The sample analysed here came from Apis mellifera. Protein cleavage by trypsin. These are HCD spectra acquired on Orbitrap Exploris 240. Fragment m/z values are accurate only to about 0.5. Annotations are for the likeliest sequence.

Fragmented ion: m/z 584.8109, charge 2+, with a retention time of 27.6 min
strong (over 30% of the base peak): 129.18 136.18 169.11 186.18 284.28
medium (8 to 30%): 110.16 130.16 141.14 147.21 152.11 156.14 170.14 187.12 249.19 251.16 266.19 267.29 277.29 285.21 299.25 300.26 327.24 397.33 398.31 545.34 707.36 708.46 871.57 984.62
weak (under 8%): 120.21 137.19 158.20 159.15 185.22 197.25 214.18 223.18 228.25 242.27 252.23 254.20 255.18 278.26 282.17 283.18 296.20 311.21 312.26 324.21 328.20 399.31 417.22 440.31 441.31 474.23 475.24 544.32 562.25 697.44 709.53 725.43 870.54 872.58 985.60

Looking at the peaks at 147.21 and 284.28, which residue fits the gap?
The spacing comes out at 137.07. That corresponds to histidine (H), residue mass 137.06.

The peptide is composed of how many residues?
A total of 9 residues.

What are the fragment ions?
147.21  y_1+
284.28  y_2+
397.33  y_3+
544.32  y_4+
707.36  y_5+
870.54  y_6+
186.18  b_2+
299.25  b_3+
129.18  y_1-H2O+
266.19  y_2-H2O+
169.11  b_2-NH3+
282.17  b_3-NH3+
158.20  a_2+
110.16  imm(H)
120.21  imm(F)
136.18  imm(Y)

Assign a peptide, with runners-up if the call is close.
GQLYYFLHK
Probability correct: 0.99
Could also be: -

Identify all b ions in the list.
b2 and b3.

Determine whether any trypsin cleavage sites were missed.
Zero missed sites.

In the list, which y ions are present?
y1, y2, y3, y4, y5 and y6.

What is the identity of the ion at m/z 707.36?
What appears at m/z 707.36 is y_5+, namely the last 5 residues (YFLHK), charge 1+.